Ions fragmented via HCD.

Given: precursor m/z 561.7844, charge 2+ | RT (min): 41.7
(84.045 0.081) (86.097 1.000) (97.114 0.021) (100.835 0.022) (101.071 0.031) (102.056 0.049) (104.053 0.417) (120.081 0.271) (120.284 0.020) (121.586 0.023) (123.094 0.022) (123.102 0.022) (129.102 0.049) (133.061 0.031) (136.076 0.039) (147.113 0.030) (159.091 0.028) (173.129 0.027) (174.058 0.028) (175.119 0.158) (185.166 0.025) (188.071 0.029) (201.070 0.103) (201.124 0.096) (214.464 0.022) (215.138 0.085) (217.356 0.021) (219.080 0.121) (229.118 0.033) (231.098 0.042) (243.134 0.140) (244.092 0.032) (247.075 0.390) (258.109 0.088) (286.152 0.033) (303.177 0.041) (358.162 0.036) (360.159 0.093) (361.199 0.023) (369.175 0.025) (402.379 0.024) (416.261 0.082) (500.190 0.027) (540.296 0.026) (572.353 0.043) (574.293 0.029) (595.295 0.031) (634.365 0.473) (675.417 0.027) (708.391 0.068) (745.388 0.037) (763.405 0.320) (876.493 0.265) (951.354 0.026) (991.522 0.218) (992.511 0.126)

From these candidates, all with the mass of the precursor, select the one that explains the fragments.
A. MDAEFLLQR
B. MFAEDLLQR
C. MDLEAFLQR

Selected: C, MDLEAFLQR. b and y ions matched in the spectrum: 6 for A, 4 for B and 9 for C.

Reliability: 99%
Matched peaks: 86.10 L/I immonium, 634.37 y5, 104.05 M immonium, 247.08 b2, 763.41 y6, 120.08 F immonium, 876.49 y7, 991.52 y8, 175.12 y1, 243.13 internal LE, 219.08 a2, 201.12 internal DL-CO, 360.16 b3, 215.14 internal LE-CO, 416.26 y3, 84.05 E-H2O immonium, 102.06 E immonium, 303.18 y2, 358.16 internal DLE, 286.15 y2-NH3, 229.12 internal DL, 101.07 Q immonium